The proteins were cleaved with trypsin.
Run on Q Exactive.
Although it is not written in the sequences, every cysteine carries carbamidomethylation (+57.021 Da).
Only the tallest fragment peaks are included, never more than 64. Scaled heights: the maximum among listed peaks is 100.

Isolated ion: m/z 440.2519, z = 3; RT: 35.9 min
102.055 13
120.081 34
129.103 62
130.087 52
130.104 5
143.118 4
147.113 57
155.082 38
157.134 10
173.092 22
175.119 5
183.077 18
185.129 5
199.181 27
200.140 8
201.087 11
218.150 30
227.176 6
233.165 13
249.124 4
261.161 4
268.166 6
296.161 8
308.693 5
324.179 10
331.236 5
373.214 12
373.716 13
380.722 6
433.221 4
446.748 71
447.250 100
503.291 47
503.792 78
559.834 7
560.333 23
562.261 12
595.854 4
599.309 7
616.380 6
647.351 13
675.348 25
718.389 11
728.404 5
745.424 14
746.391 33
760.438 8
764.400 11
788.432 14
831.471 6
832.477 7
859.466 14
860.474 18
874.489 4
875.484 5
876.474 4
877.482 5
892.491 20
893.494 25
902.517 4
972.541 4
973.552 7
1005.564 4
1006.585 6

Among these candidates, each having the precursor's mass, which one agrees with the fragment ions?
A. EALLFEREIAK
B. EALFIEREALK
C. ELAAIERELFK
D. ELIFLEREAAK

Choice A, EALLFEREIAK.

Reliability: 0.99
Annotation: a1 = 102.055, immonium F = 120.081, y1-H2O = 129.103, y1-NH3 = 130.087, y1-H2O isotope = 130.104, y1 = 147.113, internal AL-CO = 157.134, a2 = 173.092, b2-H2O = 183.077, internal AL = 185.129, internal LL-CO = 199.181, y2-H2O = 200.140, b2 = 201.087, y2 = 218.150, internal LL = 227.176, internal LF-CO = 233.165, internal LF = 261.161, b3-H2O = 296.161, y5++ = 308.693, y3 = 331.236, y6++ = 373.214, internal FER = 433.221, y7++ = 446.748, y8++ = 503.291, y9++ = 559.834, internal FERE = 562.261, y5 = 616.380, y6 = 745.424, a7 = 831.471, b7 = 859.466, y7 = 892.491, y8 = 1005.564